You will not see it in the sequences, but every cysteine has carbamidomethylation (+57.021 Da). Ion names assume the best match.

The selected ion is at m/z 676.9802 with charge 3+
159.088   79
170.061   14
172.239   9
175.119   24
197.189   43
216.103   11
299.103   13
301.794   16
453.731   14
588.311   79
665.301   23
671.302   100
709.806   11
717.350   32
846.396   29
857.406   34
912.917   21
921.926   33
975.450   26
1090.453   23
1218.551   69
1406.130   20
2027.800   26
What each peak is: 175.119: y1 +R, 588.311: y5, 717.350: y6 +E, 846.396: y7 +E, 975.450: y8 +E, 1090.453: y9 +D, 1218.551: y10 +K, 857.406: y14^2, 921.926: y15^2 +E, 912.917: y15-18^2, 671.302: prec-17^3
Interpretation: WEETHKKDEEEGQVER
Assignment confidence: 99%
Alternative assignments: none
Modifications: none
Chemical formula: C85H129N25O33
Calculated monoisotopic mass: 2027.9185 Da
Precursor mass error: +0.2 ppm
Explained intensity: 63%
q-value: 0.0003
Source protein: Uncharacterized protein (SMACR_10001, A0A8S8ZEX0)
Precursor neutral mass: 2027.919 Da
Order not fixed by the main ion series: E3-K6, G12-E15

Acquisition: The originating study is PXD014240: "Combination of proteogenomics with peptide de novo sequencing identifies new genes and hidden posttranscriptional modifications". The sample is from Sordaria macrospora. Experimental condition: strain: R19027 (wild type); genotype: wild type; genome: PRJNA391581; material: mycelium; time: 7 days; medium: BMM liquid medium; method: trypsin digestion, pH 8. Peptides were produced with trypsin as the protease.